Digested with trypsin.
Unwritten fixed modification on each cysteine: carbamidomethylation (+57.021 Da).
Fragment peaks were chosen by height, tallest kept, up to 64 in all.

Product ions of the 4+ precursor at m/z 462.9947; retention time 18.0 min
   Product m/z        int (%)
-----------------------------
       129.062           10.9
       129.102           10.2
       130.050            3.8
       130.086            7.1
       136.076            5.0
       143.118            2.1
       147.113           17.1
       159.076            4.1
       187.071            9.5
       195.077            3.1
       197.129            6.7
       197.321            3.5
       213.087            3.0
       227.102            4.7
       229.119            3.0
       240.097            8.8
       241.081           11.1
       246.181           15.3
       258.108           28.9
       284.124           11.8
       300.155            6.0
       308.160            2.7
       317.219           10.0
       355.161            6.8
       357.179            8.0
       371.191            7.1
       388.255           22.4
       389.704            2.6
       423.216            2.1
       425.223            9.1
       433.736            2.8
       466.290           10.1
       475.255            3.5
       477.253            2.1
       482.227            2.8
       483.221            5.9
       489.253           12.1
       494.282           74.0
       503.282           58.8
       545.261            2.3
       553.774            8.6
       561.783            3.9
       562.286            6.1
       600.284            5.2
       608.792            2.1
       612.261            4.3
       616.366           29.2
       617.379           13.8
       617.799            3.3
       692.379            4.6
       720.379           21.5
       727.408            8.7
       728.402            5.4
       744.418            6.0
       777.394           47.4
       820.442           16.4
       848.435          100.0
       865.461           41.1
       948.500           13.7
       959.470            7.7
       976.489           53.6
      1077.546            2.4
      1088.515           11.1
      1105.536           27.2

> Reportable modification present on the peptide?
None.

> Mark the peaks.
147.113	y1
246.181	y2
317.219	y3
388.255	y4
503.282	y5
616.366	y6
744.418	y7
494.282	b4
720.379	b6
777.394	b7
848.435	b8
976.489	b9
1105.536	b10
129.102	y1-H2O
130.086	y1-NH3
477.253	b4-NH3
959.470	b9-NH3
1088.515	b10-NH3
608.792	b11-NH3++
466.290	a4
692.379	a6
820.442	a8
948.500	a9
1077.546	a10
159.076	int EG-CO
187.071	int EG
227.102	int PE
229.119	int ID
240.097	int QE-H2O
258.108	int QE
284.124	int PEG
300.155	int IDA
355.161	int PEGA
357.179	int QID
371.191	int EQI
483.221	int PEGAQ
612.261	int PEGAQE

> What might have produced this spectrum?
RLSHPEGAQEQIDAAVK
Assignment confidence: high, 99%

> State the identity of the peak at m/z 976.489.
The ion b9 gives the peak at m/z 976.489; it corresponds to the first 9 residues (RLSHPEGAQ), charge 1+.

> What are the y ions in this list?
y1, y2, y3, y4, y5, y6 and y7.

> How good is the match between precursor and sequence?
Compared with the calculated m/z (462.9945), the error amounts to +0.4 ppm.